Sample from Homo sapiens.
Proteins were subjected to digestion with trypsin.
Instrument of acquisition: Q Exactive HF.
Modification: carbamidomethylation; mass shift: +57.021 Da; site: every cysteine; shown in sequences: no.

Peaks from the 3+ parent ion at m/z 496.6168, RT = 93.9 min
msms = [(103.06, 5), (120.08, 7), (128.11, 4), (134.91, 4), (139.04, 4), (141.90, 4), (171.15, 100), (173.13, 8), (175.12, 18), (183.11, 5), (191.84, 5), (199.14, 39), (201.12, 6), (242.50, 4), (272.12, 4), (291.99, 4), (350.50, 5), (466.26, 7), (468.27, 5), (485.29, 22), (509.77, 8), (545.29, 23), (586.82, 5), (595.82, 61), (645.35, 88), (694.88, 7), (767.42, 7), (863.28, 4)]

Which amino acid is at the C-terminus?
Arginine, symbol R.

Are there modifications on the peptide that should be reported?
No modifications to list.

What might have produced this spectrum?
  VVVTASFGIEPGRR	near certain, 99%

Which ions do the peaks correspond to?
171.15 a2; 645.35 y12^2; 595.82 y11^2; 199.14 b2; 545.29 y10^2; 485.29 y4; 175.12 y1; 173.13 int(VT-28); 509.77 y9^2; 767.42 y7-17; 694.88 y13^2; 466.26 y8^2; 120.08 Imm-F; 201.12 int(VT); 183.11 int(VT-18); 468.27 y4-17

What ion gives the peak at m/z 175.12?
At m/z 175.12: y1, corresponding to the last residue (R), charge 1+.

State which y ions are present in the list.
y1, y4, y8, y9, y10, y11, y12 and y13.

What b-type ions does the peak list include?
b2.

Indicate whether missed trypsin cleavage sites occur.
Count: 1. Location: after R13.